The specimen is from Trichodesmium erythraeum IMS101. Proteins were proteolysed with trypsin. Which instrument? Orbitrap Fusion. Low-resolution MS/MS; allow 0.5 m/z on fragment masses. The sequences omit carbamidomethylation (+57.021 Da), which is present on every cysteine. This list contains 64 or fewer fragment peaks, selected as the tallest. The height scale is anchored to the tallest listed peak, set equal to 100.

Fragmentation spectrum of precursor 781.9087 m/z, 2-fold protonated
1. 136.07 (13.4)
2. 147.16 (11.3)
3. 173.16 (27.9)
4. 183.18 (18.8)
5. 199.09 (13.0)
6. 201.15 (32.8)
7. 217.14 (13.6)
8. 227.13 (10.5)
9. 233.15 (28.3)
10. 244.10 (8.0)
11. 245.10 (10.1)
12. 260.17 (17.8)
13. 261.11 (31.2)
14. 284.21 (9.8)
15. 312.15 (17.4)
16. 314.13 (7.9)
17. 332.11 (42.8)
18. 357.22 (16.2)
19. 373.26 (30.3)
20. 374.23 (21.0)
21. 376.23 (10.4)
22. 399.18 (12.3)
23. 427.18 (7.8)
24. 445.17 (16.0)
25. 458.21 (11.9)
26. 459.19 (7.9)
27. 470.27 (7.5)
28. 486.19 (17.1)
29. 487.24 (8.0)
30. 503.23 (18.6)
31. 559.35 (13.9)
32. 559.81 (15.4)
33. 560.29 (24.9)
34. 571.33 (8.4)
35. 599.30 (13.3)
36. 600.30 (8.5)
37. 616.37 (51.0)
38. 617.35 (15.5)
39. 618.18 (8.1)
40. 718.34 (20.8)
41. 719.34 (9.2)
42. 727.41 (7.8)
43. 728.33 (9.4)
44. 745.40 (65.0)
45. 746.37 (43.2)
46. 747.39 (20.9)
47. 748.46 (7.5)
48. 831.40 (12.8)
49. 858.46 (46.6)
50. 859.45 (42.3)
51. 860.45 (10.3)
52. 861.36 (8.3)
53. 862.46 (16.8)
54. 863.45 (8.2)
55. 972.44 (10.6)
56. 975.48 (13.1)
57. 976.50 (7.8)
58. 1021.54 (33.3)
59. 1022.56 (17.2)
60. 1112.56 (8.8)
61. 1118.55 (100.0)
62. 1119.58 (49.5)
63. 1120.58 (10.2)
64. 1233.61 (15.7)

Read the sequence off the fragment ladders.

With m/z 781.9087 and charge 2+, the precursor has a neutral mass of 1561.803 Da.

We read the y series from the C-terminus, starting from water plus a proton (19.018):
y1 147.16: +128.14 = K/Q
y2 260.17: +113.01 = L/I
y3 373.26: +113.09 = L/I
y4 559.35: +186.09 = W
y5 616.37: +57.02 = G
y6 745.40: +129.03 = E
y7 858.46: +113.06 = L/I
y8 1021.54: +163.08 = Y
y9 1118.55: +97.01 = P
y10 1233.61: +115.06 = D
From the last y ion to the whole peptide (MH+): 329.20 = a gap that this step does not resolve

Starting from a proton (1.007), the b series reads from the N-terminus:
b2 201.15: +200.14 = maybe A + E, or L/I + S, or T + V; order not shown
b4 445.17: +244.02 = maybe D + E, or F + P, or L/I + M, or M(+15.99) + P; order not shown

The complement of y 1233.61 lies 129.06 from b 201.15: E

That gives [gap 200.14]EDPYLEGWLL(K/Q); these steps do not settle the rest. L = Leu or Ile.

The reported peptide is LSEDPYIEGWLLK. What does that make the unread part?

The gap of 200.14 is LS, calculated 200.116.
Calculated mass 1561.803 Da; observed 1561.803 Da.

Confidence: very strong
Peak identities:
- immonium Y, 136.07
- y_1, 147.16
- a_2, 173.16
- b_2-18, 183.18
- b_2, 201.15
- y_2, 260.17
- b_3-18, 312.15
- y_3, 373.26
- b_4-18, 427.18
- b_4, 445.17
- y_4, 559.35
- y_9^2, 559.81
- y_5-17, 599.30
- y_5, 616.37
- y_6-18, 727.41
- y_6-17, 728.33
- y_6, 745.40
- y_7, 858.46
- y_8, 1021.54
- y_8 iso1, 1022.56
- y_9, 1118.55
- y_9 iso1, 1119.58
- y_10, 1233.61